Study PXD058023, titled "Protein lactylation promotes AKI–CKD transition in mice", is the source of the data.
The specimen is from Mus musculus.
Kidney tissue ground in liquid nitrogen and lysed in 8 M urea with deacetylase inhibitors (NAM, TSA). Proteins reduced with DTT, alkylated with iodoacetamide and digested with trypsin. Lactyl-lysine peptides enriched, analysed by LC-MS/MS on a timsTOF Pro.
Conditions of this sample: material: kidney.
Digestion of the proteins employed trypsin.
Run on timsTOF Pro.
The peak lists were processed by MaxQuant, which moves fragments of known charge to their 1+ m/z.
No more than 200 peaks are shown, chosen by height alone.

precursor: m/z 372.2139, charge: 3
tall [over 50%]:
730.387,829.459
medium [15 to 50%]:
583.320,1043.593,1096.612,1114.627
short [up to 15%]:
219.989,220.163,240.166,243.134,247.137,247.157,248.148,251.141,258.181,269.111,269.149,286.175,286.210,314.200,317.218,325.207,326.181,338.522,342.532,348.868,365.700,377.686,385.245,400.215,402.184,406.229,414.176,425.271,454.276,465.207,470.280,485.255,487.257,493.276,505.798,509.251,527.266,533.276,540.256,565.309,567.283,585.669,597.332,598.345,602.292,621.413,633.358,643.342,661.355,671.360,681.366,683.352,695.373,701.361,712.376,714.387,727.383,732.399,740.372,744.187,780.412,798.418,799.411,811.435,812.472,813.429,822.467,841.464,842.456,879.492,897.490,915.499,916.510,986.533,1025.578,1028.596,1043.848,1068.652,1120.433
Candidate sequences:
* AK(hib)VFEHIGK, probability 90%
Elemental formula: C52H83N13O14 | Monoisotopic mass: 1113.6182 Da | Mass error: +1.5 ppm | Observed mass: 1113.620 Da
Fragment matches:
y3: 317.218
y4: 454.276
y5: 583.320
y6: 730.387
y6++: 365.700
y7: 829.459
y8: 1043.593
b2: 286.175
b3: 385.245
b5: 661.355
b6: 798.418
y5-H2O: 565.309
y6-H2O: 712.376
y7-H2O: 811.435
y7-H2O++: 406.229
y8-H2O: 1025.578
b2-NH3: 269.149
b5-H2O: 643.342
b6-H2O: 780.412
a2: 258.181
a5: 633.358
precursor: 1114.627
internal FEH: 414.176